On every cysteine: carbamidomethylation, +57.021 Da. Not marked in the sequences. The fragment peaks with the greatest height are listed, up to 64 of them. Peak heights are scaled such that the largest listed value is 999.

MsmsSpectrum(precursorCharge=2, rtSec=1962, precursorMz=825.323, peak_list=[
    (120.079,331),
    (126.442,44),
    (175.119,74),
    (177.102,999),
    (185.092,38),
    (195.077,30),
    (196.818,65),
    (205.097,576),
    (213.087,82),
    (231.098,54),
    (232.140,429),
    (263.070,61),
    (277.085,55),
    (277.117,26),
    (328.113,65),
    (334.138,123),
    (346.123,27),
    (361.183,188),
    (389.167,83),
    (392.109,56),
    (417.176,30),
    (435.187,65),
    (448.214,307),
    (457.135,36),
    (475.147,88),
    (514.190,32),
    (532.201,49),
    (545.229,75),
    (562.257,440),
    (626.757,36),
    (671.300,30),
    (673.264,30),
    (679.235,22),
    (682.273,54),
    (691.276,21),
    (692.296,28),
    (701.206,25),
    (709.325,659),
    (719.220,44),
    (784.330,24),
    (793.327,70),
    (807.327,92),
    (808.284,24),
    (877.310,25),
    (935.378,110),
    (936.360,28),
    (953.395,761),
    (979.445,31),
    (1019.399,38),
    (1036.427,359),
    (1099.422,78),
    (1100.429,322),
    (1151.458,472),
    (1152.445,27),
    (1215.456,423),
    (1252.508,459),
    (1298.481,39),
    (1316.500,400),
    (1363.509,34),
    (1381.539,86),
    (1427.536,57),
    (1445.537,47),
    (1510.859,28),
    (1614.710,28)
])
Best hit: GFETDM(+15.99)EDFNSEGR - high, 99%
Modifications: oxidation on M6 | Calculated mass: 1648.6311 Da | Bonds covered: 11 of 13 | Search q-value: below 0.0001
Marked peaks: 175.119 -> y1, 232.140 -> y2, 361.183 -> y3, 448.214 -> y4, 562.257 -> y5, 709.325 -> y6, 953.395 -> y8, 1100.429 -> y9, 1215.456 -> y10, 1316.500 -> y11, 1445.537 -> y12, 205.097 -> b2, 334.138 -> b3, 435.187 -> b4, 545.229 -> y5-NH3, 692.296 -> y6-NH3, 807.327 -> y7-NH3, 935.378 -> y8-H2O, 936.360 -> y8-NH3, 1036.427 -> y9-CH4SO, 1151.458 -> y10-CH4SO, 1252.508 -> y11-CH4SO, 1381.539 -> y12-CH4SO, 1427.536 -> y12-H2O, 417.176 -> b4-H2O, 532.201 -> b5-H2O, 679.235 -> b6-H2O, 808.284 -> b7-H2O, 177.102 -> a2, 793.327 -> p-CH4SO++, 213.087 -> int. ET-H2O, 231.098 -> int. ET, 263.070 -> int. DM(+15.99), 277.085 -> int. M(+15.99)E, 277.117 -> int. FE, 328.113 -> int. ETD-H2O, 346.123 -> int. ETD, 392.109 -> int. DM(+15.99)E, 120.079 -> imm. F

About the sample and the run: Taxon: Sordaria macrospora. Peptides were produced with trypsin as the protease.